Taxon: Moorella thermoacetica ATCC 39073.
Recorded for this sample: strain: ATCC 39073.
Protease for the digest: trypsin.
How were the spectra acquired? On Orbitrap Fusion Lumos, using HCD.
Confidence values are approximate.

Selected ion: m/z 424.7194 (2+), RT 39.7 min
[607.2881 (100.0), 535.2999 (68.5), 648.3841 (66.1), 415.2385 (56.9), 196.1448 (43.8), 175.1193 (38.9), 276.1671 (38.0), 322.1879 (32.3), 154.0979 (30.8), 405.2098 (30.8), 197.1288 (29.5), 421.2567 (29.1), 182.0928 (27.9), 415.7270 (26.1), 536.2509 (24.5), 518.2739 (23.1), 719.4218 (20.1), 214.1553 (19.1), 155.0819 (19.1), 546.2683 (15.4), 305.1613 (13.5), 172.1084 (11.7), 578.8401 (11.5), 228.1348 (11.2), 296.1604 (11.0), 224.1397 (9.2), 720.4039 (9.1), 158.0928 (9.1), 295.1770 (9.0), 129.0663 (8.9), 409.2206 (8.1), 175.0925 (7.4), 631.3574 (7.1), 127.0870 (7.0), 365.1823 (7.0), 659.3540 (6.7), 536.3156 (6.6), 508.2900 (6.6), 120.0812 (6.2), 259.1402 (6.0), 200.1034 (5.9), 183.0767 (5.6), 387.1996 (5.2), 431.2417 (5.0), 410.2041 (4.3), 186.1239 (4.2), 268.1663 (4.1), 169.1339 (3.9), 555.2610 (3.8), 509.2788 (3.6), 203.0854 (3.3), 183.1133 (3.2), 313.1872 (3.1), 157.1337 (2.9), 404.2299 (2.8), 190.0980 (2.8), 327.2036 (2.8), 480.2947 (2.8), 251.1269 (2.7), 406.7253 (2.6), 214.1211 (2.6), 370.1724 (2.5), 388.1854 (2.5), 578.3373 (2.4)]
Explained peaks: y1-NH3 at 158.0928 | y1 at 175.1193 | a2 at 214.1553 | b2-H2O at 224.1397 | y2-NH3 at 259.1402 | y2 at 276.1671 | b3-H2O at 295.1770 | b3-NH3 at 296.1604 | b3 at 313.1872 | y3-H2O at 387.1996 | y3-NH3 at 388.1854 | y3 at 405.2098 | y4 at 536.2509 | b5-H2O at 555.2610 | y5 at 607.2881
Best candidate: QIAMETR
Posterior probability: 99%
Mass error: +2.4 ppm | Intensity explained: 31% | Bond coverage: 5 of 6 | Source protein: Carbon monoxide dehydrogenase/acetyl-CoA synthase subunit alpha (P27988) | Location: 303-309 | Protein's organism: Moorella thermoacetica | Measured neutral mass: 847.424 Da | Termini: one end was not made by the enzyme